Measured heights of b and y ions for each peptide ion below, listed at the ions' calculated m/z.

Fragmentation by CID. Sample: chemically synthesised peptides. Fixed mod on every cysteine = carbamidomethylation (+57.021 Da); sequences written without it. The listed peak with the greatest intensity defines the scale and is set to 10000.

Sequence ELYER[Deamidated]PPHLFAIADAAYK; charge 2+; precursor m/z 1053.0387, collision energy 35
406.197(200) [b3]
452.250(600) [y4]
535.240(700) [b4]
567.277(200) [y5]
610.327(200) [y11++]
638.314(500) [y6]
658.854(100) [y12++]
692.325(300) [b5]
707.380(2200) [y13++]
751.398(100) [y7]
785.922(400) [y14++]
822.436(300) [y8]
827.417(100) [b14++]
850.444(500) [y15++]
862.936(100) [b15++]
886.430(300) [b7]
898.454(300) [b16++]
931.975(200) [y16++]
969.504(700) [y9]
979.986(600) [b17++]
988.517(800) [y17++]
1023.489(5200) [b8]
1082.588(500) [y10]
1219.647(400) [y11]
1283.642(200) [b10]
1316.700(500) [y12]
1413.753(10000) [y13]
1467.763(300) [b12]
1653.827(200) [b14]
1795.901(100) [b16]

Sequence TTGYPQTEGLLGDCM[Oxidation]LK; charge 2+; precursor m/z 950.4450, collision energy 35
423.187(300) [b4]
567.263(600) [y4]
648.299(200) [b6]
682.290(400) [y5]
739.311(10000) [y6]
849.397(1100) [y15++]
852.395(1300) [y7]
878.389(300) [b8]
965.479(200) [y8]
1022.501(1801) [y9]
1048.495(300) [b10]
1151.543(600) [y10]
1161.579(600) [b11]
1252.591(1000) [y11]
1333.627(300) [b13]
1380.650(100) [y12]
1477.703(2600) [y13]

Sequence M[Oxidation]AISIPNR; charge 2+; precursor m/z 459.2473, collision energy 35
175.119(200) [y1]
219.080(700) [b2]
250.153(200) [y4++]
332.164(2600) [b3]
385.730(200) [y7++]
386.215(10000) [y3]
419.196(1300) [b4]
499.299(1200) [y4]
532.280(4600) [b5]
586.331(2800) [y5]
629.333(200) [b6]
699.415(900) [y6]
770.452(400) [y7]

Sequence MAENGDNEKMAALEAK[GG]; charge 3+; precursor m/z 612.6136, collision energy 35
203.085(900) [b2]
231.121(100) [y3++]
261.156(2000) [y1]
287.663(100) [y4++]
332.193(3000) [y2]
358.701(100) [y6++]
424.221(300) [y7++]
446.170(300) [b4]
461.235(900) [y3]
488.268(300) [y8++]
495.203(200) [b9++]
503.192(300) [b5]
552.790(500) [y9++]
560.724(700) [b10++]
574.320(6001) [y4]
596.242(800) [b11++]
618.219(300) [b6]
631.761(300) [b12++]
645.357(1300) [y5]
667.324(400) [y11++]
688.303(800) [b13++]
695.835(1200) [y12++]
716.394(800) [y6]
732.262(4900) [b7]
752.824(4500) [b14++]
788.343(1300) [b15++]
817.378(10000) [y14++]
847.434(400) [y7]
852.896(3701) [y15++]
861.304(1200) [b8]
975.529(100) [y8]
989.399(300) [b9]
1262.514(200) [b12]

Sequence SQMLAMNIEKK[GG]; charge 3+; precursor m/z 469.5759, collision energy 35
195.129(100) [y2++]
216.098(1200) [b2]
259.650(300) [y3++]
261.156(1300) [y1]
316.192(500) [y4++]
347.138(800) [b3]
373.214(1000) [y5++]
389.251(3999) [y2]
438.734(2100) [y6++]
460.222(10000) [b4]
474.253(100) [y7++]
518.293(3101) [y3]
531.260(2600) [b5]
573.786(800) [b10++]
596.315(6499) [y9++]
631.377(1200) [y4]
660.344(500) [y10++]
662.300(800) [b6]
745.420(600) [y5]
776.343(400) [b7]
889.427(300) [b8]
947.498(100) [y7]

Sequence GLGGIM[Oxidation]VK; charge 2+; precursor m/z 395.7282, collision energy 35
147.113(300) [y1]
171.113(2800) [b2]
228.134(400) [b3]
246.181(300) [y2]
285.156(400) [b4]
310.675(300) [y6++]
367.217(700) [y7++]
506.301(400) [y4]
545.275(300) [b6]
563.322(700) [y5]
620.344(10000) [y6]
644.344(300) [b7]

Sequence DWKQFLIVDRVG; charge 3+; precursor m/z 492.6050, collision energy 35
215.608(200) [b3++]
273.156(1500) [y5++]
302.114(400) [b2]
329.698(3000) [y6++]
331.209(400) [y3]
353.171(200) [b5++]
386.240(600) [y7++]
409.713(4399) [b6++]
430.208(200) [b3]
446.236(4600) [y4]
459.774(600) [y8++]
466.255(9902) [b7++]
515.790(2900) [b8++]
523.803(200) [y9++]
545.304(10000) [y5]
573.303(300) [b9++]
587.851(1700) [y10++]
651.354(500) [b10++]
658.388(4700) [y6]
680.890(700) [y11++]
700.888(1200) [b11++]
705.336(800) [b5]
771.472(200) [y7]
818.420(3401) [b6]
931.504(1300) [b7]

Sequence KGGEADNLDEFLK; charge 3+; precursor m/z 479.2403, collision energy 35
147.113(600) [y1]
243.145(200) [b3]
260.197(500) [y2]
279.630(400) [b6++]
326.171(600) [y5++]
336.651(3101) [b7++]
372.188(200) [b4]
382.713(6099) [y6++]
393.193(8101) [b8++]
407.265(1300) [y3]
443.225(200) [b5]
450.707(3000) [b9++]
497.248(200) [y8++]
515.228(900) [b10++]
536.308(3899) [y4]
558.252(500) [b6]
588.762(800) [b11++]
597.288(100) [y10++]
625.799(200) [y11++]
645.304(7402) [b12++]
651.335(10000) [y5]
654.309(600) [y12++]
672.295(5498) [b7]
764.419(1899) [y6]
785.379(300) [b8]

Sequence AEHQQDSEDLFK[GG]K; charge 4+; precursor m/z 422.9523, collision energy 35
201.087(200) [b2]
217.139(100) [y4+++]
268.663(100) [y3++]
297.635(300) [b5++]
325.205(400) [y4++]
338.146(300) [b3]
355.149(900) [b6++]
382.719(100) [y5++]
389.251(300) [y2]
398.665(200) [b7++]
408.535(10000) [y9+++]
447.240(200) [y6++]
451.221(100) [y10+++]
466.204(200) [b4]
490.756(900) [y7++]
496.907(500) [y11+++]
514.899(200) [b12+++]
520.699(1400) [b9++]
536.319(500) [y3]
539.922(200) [y12+++]
548.269(800) [y8++]
577.241(200) [b10++]
594.263(200) [b5]
709.290(100) [b6]
764.430(200) [y5]

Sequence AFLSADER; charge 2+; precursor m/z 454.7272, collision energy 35
175.119(100) [y1]
219.113(5098) [b2]
304.162(900) [y2]
332.197(3501) [b3]
345.674(1600) [y6++]
419.229(2500) [b4]
490.266(2200) [b5]
577.258(7700) [y5]
605.293(600) [b6]
690.342(10000) [y6]

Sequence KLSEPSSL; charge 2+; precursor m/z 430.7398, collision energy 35
132.102(1279) [y1]
219.134(2209) [y2]
242.186(814) [b2]
306.166(233) [y3]
329.218(814) [b3]
365.193(1163) [b7++]
403.219(10000) [y4]
458.261(8838) [b4]
532.261(930) [y5]
555.314(349) [b5]
619.293(814) [y6]
642.346(3489) [b6]
729.378(5815) [b7]

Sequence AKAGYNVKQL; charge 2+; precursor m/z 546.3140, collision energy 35
200.139(2300) [b2]
260.160(1600) [y2]
271.176(800) [b3]
328.198(400) [b4]
388.255(2000) [y3]
416.737(300) [b8++]
446.748(200) [y8++]
480.767(7202) [b9++]
487.324(700) [y4]
491.261(1100) [b5]
510.795(1801) [y9++]
601.367(1200) [y5]
605.304(600) [b6]
704.373(3501) [b7]
764.430(800) [y6]
821.452(2800) [y7]
832.468(10000) [b8]
892.489(9102) [y8]
960.526(200) [b9]

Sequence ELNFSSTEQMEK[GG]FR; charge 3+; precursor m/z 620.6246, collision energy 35
243.134(200) [b2]
322.187(400) [y2]
347.188(200) [y4++]
357.177(100) [b3]
412.708(600) [y5++]
476.737(300) [y6++]
504.245(200) [b4]
541.258(1100) [y7++]
564.325(400) [y3]
591.277(100) [b5]
591.782(1600) [y8++]
635.298(2600) [y9++]
678.814(10000) [y10++]
693.368(300) [y4]
752.348(1801) [y11++]
779.357(100) [b7]
809.370(1700) [y12++]
824.408(200) [y5]
843.377(200) [b13++]
952.467(100) [y6]